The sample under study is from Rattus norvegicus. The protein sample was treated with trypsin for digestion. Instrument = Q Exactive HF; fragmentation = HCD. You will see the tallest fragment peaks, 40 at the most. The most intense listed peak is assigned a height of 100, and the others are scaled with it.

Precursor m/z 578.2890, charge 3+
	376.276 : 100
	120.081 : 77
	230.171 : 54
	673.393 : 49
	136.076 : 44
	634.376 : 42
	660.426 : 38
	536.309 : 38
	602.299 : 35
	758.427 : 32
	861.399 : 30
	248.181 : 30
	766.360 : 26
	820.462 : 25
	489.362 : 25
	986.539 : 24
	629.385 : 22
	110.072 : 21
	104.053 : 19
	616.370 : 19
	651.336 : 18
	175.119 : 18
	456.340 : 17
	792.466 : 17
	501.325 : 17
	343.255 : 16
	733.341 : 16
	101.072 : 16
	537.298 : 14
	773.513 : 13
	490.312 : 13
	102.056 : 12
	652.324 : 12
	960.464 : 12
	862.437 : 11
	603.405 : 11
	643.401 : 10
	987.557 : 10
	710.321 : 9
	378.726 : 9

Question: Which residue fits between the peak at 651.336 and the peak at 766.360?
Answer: Gap of 115.024 observed, consistent with residue mass 115.027 for aspartate (D).

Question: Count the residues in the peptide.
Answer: Peptide length = 10 residues.

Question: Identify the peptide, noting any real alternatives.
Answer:
1) [TMT6plex]-LIC[Carbamidomethyl]GFM[Oxidation]DDC[Carbamidomethyl]K[TMT6plex] - almost certain

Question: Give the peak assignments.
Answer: 104.053 (Imm-M); 120.081 (Imm-F); 230.171 (whole tag); 343.255 (b1); 376.276 (y1); 456.340 (b2); 536.309 (y2); 616.370 (b3); 651.336 (y3); 673.393 (b4); 766.360 (y4); 792.466 (a5); 820.462 (b5)